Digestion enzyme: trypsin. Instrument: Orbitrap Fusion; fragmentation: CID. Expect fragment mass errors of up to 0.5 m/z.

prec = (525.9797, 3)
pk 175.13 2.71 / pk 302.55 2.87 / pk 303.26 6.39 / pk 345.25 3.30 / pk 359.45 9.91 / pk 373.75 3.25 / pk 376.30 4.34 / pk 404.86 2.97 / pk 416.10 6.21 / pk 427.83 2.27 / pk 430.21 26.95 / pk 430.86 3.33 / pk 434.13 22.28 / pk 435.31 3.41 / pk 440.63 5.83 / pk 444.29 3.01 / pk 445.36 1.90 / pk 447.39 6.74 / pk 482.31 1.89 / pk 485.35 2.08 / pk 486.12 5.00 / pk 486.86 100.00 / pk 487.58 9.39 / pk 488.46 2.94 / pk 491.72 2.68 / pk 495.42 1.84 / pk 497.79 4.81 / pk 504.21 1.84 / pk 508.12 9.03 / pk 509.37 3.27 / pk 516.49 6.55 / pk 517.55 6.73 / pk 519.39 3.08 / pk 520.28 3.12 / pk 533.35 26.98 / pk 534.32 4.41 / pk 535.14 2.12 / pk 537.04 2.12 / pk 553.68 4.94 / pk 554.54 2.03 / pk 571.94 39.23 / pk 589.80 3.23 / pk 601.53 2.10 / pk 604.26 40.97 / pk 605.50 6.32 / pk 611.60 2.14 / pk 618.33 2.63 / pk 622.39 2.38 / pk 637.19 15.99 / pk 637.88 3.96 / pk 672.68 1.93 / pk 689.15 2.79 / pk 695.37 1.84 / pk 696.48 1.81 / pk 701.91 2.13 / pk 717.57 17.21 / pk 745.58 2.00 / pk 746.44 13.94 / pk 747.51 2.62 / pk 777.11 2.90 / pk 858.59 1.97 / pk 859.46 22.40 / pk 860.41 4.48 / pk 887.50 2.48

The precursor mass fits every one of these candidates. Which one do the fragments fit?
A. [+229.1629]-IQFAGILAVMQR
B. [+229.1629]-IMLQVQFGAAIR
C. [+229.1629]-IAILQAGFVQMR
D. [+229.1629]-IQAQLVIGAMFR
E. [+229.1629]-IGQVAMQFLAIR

A, that is, [+229.1629]-IQFAGILAVMQR.

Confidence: near certain
Labelled peaks: [(175.13, "y1"), (303.26, "y2"), (434.13, "y3"), (533.35, "y4"), (604.26, "y5"), (717.57, "y6"), (359.45, "y6++"), (887.50, "y8"), (444.29, "y8++"), (618.33, "b3"), (746.44, "b5"), (859.46, "b6"), (430.21, "b6++"), (486.86, "b7++"), (571.94, "b9++"), (637.19, "b10++"), (435.31, "y3 isotope"), (534.32, "y4 isotope"), (747.51, "b5 isotope"), (860.41, "b6 isotope")]